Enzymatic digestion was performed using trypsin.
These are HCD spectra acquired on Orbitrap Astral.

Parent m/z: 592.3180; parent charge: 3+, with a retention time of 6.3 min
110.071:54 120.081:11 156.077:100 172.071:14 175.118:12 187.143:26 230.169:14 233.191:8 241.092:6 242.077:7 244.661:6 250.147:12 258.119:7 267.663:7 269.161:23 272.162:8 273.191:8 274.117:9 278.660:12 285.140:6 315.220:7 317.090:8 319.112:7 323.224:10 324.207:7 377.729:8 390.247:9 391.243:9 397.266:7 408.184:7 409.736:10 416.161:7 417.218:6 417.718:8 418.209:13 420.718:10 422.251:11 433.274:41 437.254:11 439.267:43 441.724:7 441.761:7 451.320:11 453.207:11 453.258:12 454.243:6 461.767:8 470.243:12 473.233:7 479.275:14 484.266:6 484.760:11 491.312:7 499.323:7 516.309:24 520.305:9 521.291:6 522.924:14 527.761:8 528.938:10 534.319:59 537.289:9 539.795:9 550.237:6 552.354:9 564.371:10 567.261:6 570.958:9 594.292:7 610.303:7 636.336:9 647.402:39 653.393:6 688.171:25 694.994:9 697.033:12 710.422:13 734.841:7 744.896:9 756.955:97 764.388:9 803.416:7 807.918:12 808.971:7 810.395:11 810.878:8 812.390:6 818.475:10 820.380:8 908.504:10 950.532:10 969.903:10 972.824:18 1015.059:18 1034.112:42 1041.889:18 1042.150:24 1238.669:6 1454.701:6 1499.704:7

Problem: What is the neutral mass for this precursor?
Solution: A neutral mass of 1773.932 Da follows from (m/z − 1.00728) × 3.

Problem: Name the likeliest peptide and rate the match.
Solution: [TMTpro]-QTIGNSC[Carbamidomethyl]GTIGLIH (99%)

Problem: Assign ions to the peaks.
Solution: 156.08: y1, 269.16: y2, 439.27: y4, 552.35: y5, 653.39: y6, 710.42: y7, 433.27: b1, 534.32: b2, 647.40: b3, 818.48: b5, 470.24: y9-H2O²⁺, 527.76: y10-NH3²⁺, 516.31: b2-H2O, 272.16: internal-TIG, 110.07: imm(H)

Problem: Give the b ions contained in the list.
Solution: b1, b2, b3 and b5.

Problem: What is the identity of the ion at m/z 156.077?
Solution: m/z 156.077 corresponds to y1, i.e. the last residue (H), charge 1+.

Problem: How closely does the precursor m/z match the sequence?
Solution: The deviation from the calculated m/z of 592.3195 is -2.6 ppm.

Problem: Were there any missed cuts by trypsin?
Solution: Zero missed sites.